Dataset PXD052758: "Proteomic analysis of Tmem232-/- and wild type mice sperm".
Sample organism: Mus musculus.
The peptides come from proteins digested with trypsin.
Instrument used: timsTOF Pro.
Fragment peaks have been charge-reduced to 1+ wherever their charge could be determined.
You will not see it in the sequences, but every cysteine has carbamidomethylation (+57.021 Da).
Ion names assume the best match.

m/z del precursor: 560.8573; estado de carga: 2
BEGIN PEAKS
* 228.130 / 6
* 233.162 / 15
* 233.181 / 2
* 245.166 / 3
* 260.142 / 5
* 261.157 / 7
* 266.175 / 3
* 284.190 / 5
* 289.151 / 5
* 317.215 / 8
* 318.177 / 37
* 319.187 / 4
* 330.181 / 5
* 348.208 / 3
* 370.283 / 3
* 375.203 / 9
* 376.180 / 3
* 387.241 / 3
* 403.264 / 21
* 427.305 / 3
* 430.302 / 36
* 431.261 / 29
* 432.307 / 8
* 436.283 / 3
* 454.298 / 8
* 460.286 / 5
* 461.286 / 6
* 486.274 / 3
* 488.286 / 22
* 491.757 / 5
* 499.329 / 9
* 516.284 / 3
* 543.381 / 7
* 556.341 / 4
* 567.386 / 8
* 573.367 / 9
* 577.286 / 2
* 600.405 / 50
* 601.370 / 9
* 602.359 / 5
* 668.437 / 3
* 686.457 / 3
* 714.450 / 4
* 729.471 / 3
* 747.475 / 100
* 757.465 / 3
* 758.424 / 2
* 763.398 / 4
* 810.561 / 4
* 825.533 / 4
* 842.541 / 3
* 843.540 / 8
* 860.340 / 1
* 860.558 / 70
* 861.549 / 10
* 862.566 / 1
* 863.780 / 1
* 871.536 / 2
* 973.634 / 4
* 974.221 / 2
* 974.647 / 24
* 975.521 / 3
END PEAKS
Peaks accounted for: 317.215 is y3 +GLK, 430.302 is y4 +I, 543.381 is y5 +L, 600.405 is y6 +G, 747.475 is y7 +F, 860.558 is y8 +L, 973.634 is y9 +L, 261.157 is b2 +FL, 843.540 is y8-NH3, 233.162 is a2, 318.177 is int LFG, 431.261 is int LLFG
Top hit: FLLFGLIGLK
Match confidence: 99%
PTMs: none
Chemical formula: C58H93N11O11
Neutral mass: 1119.700 Da
Order not fixed by the main ion series: G8-K10